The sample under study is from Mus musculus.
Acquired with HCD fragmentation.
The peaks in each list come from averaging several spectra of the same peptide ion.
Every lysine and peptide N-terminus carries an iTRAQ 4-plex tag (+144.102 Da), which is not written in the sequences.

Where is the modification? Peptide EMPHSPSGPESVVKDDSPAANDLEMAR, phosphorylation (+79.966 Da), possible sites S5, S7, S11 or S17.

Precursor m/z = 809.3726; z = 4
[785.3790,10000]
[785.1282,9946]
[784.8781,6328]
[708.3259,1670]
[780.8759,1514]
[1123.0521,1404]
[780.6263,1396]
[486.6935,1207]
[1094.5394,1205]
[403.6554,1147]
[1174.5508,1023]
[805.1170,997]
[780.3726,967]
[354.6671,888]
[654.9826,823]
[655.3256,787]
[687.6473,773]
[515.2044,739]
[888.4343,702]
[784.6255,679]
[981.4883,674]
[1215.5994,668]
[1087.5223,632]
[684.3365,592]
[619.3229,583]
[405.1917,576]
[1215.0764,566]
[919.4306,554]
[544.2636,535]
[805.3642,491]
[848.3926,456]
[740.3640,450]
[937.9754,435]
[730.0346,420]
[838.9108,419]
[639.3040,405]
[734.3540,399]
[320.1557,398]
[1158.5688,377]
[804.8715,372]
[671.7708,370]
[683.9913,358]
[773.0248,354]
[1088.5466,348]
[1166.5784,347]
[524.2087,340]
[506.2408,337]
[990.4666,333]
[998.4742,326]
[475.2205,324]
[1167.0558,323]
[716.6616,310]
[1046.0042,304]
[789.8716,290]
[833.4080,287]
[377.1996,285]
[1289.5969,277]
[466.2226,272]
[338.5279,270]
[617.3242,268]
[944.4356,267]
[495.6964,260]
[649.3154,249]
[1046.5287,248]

Modification site S5, peptide EMPHS[+79.9663]PSGPESVVKDDSPAANDLEMAR. Checked against b5++ at 403.6554, y21++ at 1166.5784 and y22++ at 1215.0764: S5 fits, no fit for S7. b5++ at 403.6554, y17++ at 981.4883 and y19++ at 1094.5394 will fit S5 but will not fit S11. Checked against b5++ at 403.6554, y19++ at 1094.5394 and y11+ at 1174.5508: S5 fits, no fit for S17.

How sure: 0.99
What each peak is: 320.1557 b4++, 354.6671 b5-H3PO4++, 377.1996 y3+, 403.6554 b5++, 405.1917 b2+, 475.2205 b8-H3PO4++, 486.6935 b7-H2O++, 495.6964 b7++, 506.2408 y4+, 515.2044 b8-H2O++, 524.2087 b8++, 544.2636 y10++, 619.3229 y5+, 639.3040 b4+, 649.3154 b15+++, 671.7708 b11-H2O++, 687.6473 b16+++, 708.3259 b5-H3PO4+, 716.6616 b17+++, 730.0346 y19+++, 734.3540 y6+, 784.8781 p-H3PO4++++, 785.1282 p-H3PO4++++ isotope, 785.3790 p-H3PO4++++ 2nd isotope, 804.8715 p-H2O++++, 805.1170 p-NH3++++, 805.3642 p-NH3++++ isotope, 838.9108 y14++, 848.3926 y7+, 888.4343 y15++, 919.4306 y8+, 937.9754 y16++, 981.4883 y17++, 990.4666 y9+, 1046.0042 y18++, 1087.5223 y10+, 1094.5394 y19++, 1166.5784 y21++, 1174.5508 y11+, 1215.0764 y22++, 1289.5969 y12+